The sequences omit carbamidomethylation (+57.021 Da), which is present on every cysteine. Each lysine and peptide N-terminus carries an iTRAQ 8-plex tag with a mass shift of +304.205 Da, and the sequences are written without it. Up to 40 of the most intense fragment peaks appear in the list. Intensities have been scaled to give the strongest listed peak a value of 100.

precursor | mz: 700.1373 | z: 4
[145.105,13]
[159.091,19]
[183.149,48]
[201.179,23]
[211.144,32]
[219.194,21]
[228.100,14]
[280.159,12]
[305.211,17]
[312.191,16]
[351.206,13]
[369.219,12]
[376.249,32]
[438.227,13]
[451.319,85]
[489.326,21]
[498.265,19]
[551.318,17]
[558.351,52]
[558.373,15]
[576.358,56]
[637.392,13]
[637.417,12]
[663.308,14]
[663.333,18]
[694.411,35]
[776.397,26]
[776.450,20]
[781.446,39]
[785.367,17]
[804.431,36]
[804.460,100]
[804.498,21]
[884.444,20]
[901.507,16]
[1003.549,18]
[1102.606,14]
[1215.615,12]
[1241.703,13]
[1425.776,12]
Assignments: 451.319 y1 +K, 637.392 y2 +W, 694.411 y3 +G, 781.446 y4 +S, 1215.615 y8, 1425.776 y10 +PL, 376.249 b1 +A, 489.326 b2 +L, 576.358 b3 +S, 804.460 b5 +PM, 901.507 b6 +P, 804.431 y12-H2O^2, 1102.606 y18-H2O^2, 558.351 b3-H2O, 1241.703 b10-H2O, 183.149 int(PI-CO), 211.144 int(PI), 312.191 int(PLT), 159.091 Imm-W, 305.211 intact tag
Candidates:
#1 ALSPMPISASIPLTGEFSGWK, near certain
Elemental formula: C115[13C]14H205N29[15N]2O35S
Explained intensity: 66%
Bond coverage: 11 of 20
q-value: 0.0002
Order not shown by the fragments: P4-M5, I7-I11, P12-L13, T14-F17

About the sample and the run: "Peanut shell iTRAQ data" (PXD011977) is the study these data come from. The analysed material came from Arachis hypogaea. Recorded for this sample: run type: fraction series; material: shell; extract: high-pH reversed-phase peptide fraction; itraq channels: mixed treatment conditions. Enzyme used for proteolysis: trypsin. Measurements were performed with TripleTOF 5600 as the instrument.